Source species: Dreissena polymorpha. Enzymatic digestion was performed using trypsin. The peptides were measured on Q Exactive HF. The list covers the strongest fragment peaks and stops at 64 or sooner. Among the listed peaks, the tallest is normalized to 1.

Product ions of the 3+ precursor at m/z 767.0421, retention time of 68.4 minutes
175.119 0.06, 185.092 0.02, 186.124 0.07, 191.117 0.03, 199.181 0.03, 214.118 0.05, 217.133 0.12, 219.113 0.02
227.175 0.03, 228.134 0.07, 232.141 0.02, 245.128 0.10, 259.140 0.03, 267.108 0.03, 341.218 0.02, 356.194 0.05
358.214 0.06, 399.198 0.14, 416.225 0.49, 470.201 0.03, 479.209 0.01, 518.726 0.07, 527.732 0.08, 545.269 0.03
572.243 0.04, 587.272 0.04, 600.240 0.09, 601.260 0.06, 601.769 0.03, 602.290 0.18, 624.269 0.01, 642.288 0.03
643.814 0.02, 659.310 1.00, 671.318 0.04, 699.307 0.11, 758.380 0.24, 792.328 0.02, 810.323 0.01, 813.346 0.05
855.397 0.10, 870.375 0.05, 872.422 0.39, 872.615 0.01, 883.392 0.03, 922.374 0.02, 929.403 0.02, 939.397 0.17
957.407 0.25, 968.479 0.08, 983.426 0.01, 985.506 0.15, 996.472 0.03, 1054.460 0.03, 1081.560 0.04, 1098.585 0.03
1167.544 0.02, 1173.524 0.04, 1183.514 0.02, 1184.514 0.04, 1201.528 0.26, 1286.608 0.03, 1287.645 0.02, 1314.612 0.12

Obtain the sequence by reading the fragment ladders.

Precursor at m/z 767.0421 and 3+, hence neutral mass 2298.104 Da.

With water plus a proton (19.018) as the starting point, the y ladder from the C-terminus reads:
y1 175.119: +156.101 = R
y2 232.141: +57.022 = G
y4 416.225: +184.084 = tentatively P + S, order unknown
y5 545.269: +129.044 = E
y6 602.290: +57.021 = G
y7 659.310: +57.020 = G
y8 758.380: +99.070 = V
y9 872.422: +114.042 = N
y10 985.506: +113.084 = L/I
y11 1098.585: +113.079 = L/I
Delta mass, final y ion to intact peptide (MH+): 1200.53 = a stretch that the mass alone does not identify

The b ladder begins at 1.007 (a proton) and is read from the N-terminus:
b2 219.113: +218.106 = tentatively A + F, order unknown
b? 600.240: +381.127 = a stretch that the mass alone does not identify
b? 699.307: +99.067 = V
b? 813.346: +114.039 = N
b? 870.375: +57.029 = G
b? 957.407: +87.032 = S
b? 1054.460: +97.053 = P
b? 1201.528: +147.068 = F
b? 1314.612: +113.084 = L/I

Putting the steps together: [218.106][381.127]VNGSPFLLNVGGE[184.084]GR. This is not a full sequence. L is written for L/I.

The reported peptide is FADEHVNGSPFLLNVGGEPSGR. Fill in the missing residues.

218.106 = FA (calculated 218.106)
381.127 = DEH (calculated 381.128)
184.084 = PS (calculated 184.085)
The whole peptide comes to 2298.103 Da, against 2298.104 measured.

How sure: high, 99%
Matched peaks:
175.12,y_1
185.09,int. SP
186.12,int. VN-CO
191.12,a_2
199.18,int. LL-CO
214.12,int. VN
217.13,int. PF-CO
219.11,b_2
227.18,int. LL
228.13,int. LN
232.14,y_2
245.13,int. PF
267.11,int. EH
341.22,int. LLN
358.21,int. PFL
399.20,y_4-NH3
416.23,y_4
470.20,b_9-H2O^2
479.21,b_9^2
518.73,b_10-H2O^2
527.73,b_10^2
545.27,y_5
572.24,a_5
600.24,b_5
602.29,y_6
642.29,y_7-NH3
659.31,y_7
671.32,a_6
699.31,b_6
758.38,y_8
813.35,b_7
855.40,y_9-NH3
870.38,b_8
872.42,y_9
939.40,b_9-H2O
957.41,b_9
968.48,y_10-NH3
985.51,y_10
1054.46,b_10
1081.56,y_11-NH3
1098.59,y_11
1173.52,a_11
1183.51,b_11-H2O
1201.53,b_11
1286.61,a_12
1314.61,b_12